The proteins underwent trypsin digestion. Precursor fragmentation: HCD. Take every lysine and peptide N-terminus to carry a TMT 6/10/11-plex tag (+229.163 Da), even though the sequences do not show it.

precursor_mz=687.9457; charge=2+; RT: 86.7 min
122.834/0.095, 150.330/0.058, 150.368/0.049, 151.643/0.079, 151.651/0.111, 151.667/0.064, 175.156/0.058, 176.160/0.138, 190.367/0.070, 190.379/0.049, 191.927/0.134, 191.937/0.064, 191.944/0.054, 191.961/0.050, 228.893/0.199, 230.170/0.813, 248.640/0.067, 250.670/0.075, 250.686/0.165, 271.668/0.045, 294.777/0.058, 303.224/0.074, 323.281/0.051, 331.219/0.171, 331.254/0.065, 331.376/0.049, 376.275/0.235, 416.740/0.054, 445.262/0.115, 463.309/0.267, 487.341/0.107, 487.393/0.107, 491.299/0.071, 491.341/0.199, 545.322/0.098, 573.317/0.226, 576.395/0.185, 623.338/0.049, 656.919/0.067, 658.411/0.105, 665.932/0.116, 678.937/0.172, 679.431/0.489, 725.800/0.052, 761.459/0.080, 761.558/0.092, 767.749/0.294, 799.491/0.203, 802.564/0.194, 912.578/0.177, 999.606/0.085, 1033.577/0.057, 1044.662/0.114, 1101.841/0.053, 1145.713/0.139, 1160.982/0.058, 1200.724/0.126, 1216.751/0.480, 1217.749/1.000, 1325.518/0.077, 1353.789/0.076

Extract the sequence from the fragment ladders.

Precursor m/z = 687.9457, charge = 2+, neutral mass = 1373.877 Da.

y ladder as read from the C-terminus, with water plus a proton (19.018) as the base:
y1 376.275: +357.257 = K(+229.16)
y2 463.309: +87.034 = S
y3 576.395: +113.086 = L/I
y5 802.564: +226.169 = maybe L/I + L/I
y7 1044.662: +242.098 = possibly N + Q
Remainder from the last y ion to MH+: 330.22 = T with the terminal +229.16

With a proton (1.007) as the starting point, the b ladder from the N-terminus reads:
b1 331.219: +330.212 = T with the terminal +229.16
b2 445.262: +114.043 = N
b3 573.317: +128.055 = Q
b5 799.491: +226.174 = maybe L/I + L/I
b6 912.578: +113.087 = L/I
b7 999.606: +87.028 = S
Delta mass, final b ion to full peptide (MH+ minus water): 357.27 = K(+229.16)

Combined: TNQ{226.174}LSK. These steps give only the mass of each gap. L = Leu or Ile.

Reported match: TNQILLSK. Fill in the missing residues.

226.174 = IL (calculated 226.168)
Whole peptide: calculated 1373.865 Da, measured 1373.877.

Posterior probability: 90%
Fragment annotation:
mz,ion
376.275,y1
463.309,y2
576.395,y3
802.564,y5
1044.662,y7
331.219,b1
445.262,b2
573.317,b3
799.491,b5
912.578,b6
999.606,b7
303.224,a1
545.322,a3
678.937,precursor-H2O²⁺
679.431,precursor-NH3²⁺
230.170,cleaved tag